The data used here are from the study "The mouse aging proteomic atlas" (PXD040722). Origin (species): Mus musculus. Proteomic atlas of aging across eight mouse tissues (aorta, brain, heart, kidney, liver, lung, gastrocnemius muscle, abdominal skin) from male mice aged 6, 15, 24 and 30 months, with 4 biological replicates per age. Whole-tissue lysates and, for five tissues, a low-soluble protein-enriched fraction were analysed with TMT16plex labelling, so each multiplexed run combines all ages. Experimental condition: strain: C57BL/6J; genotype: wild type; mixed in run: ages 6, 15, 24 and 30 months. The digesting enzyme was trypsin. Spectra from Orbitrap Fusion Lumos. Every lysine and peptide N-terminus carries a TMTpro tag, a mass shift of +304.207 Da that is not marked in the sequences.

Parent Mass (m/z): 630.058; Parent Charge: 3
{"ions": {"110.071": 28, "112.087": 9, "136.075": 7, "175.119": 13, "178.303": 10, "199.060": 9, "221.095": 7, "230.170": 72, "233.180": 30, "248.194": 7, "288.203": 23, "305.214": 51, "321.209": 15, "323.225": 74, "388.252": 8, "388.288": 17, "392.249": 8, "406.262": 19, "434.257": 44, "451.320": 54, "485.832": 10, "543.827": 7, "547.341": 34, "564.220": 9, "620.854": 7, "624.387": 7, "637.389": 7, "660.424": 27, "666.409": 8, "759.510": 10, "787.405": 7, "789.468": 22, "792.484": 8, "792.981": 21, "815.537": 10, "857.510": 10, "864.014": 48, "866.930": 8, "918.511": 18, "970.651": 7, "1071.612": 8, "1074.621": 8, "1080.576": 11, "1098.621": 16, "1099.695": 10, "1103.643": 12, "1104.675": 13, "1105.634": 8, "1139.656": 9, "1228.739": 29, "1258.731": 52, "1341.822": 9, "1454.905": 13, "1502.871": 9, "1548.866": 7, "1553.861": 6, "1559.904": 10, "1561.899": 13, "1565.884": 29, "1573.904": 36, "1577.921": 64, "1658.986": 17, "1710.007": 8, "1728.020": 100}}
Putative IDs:
- ELIEESKK | 0.99
Modified residues: only the fixed ones
Monoisotopic mass: 1887.1499 Da
Intensity explained: 27%
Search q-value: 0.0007
Taxon: Mus musculus
Measured neutral mass: 1887.152 Da
Assigned peaks:
305.214,cleaved tag
406.262,a1
434.257,b1
451.320,y1
485.832,y3++
547.341,b2
624.387,precursor-NH3+++
660.424,b3
789.468,b4
918.511,b5
970.651,y3
1099.695,y4
1228.739,y5
1341.822,y6
1454.905,y7